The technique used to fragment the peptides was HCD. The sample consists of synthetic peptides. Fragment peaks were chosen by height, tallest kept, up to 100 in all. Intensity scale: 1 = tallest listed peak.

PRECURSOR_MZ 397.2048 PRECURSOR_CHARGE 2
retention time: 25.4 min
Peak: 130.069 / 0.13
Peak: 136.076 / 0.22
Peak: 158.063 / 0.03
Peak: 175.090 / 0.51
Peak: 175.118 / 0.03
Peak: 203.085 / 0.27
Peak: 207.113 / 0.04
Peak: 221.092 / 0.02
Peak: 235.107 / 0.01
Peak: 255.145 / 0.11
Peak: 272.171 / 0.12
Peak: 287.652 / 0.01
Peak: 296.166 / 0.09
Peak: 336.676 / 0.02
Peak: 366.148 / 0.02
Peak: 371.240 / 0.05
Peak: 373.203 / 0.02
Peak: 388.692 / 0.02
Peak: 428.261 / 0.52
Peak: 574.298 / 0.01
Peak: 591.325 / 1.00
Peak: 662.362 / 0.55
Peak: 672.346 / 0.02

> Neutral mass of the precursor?
Mass (neutral) 792.395 Da, computed as (m/z − 1.00728) × 2.

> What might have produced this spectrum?
#1 MAYGVPR - confident

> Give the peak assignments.
175.118 y1
272.171 y2
371.240 y3
428.261 y4
591.325 y5
296.166 y5^2
662.362 y6
203.085 b2
366.148 b3
255.145 y2-NH3
574.298 y5-NH3
287.652 y5-NH3^2
175.090 a2
388.692 p-NH3^2
207.113 int(AY-CO)
221.092 int(YG)
235.107 int(AY)
136.076 Imm-Y

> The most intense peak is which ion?
m/z 591.325 represents y5, namely the last 5 residues (YGVPR), charge 1+.

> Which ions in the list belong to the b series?
b2 and b3.

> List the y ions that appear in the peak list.
y1, y2, y3, y4, y5 and y6.